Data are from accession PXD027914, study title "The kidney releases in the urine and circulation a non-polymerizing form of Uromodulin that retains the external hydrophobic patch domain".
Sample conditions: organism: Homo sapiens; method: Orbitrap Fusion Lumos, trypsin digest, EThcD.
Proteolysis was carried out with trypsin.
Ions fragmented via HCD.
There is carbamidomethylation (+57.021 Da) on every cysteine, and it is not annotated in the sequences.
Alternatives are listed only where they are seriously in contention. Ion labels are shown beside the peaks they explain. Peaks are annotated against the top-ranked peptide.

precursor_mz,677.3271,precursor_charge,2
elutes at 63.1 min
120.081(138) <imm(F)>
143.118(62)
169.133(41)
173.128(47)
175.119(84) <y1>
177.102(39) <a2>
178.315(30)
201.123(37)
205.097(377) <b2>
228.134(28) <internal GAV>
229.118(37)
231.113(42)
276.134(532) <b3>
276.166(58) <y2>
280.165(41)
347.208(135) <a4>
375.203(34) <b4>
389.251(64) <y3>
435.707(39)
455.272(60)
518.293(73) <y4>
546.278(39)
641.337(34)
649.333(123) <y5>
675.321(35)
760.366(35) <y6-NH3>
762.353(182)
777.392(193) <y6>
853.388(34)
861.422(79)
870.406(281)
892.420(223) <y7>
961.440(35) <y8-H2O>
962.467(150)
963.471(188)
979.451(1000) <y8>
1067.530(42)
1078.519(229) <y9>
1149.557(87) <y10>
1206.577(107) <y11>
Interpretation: FGAVSDQMEITR
Probability: 75%
Lower-ranked matches: FGAVSDQMELTR, probability 25%
The sequence fits with Ile and with Leu.
Apparently also in the isolation window: RGQIGENDPVTVSENAWR, charge 3, m/z 676.67; its peaks: 455.272: b4, 546.278: y4, 641.337: b6, 675.321: y5, 762.353: y6, 861.422: y7, 870.406: b8, 962.467: y8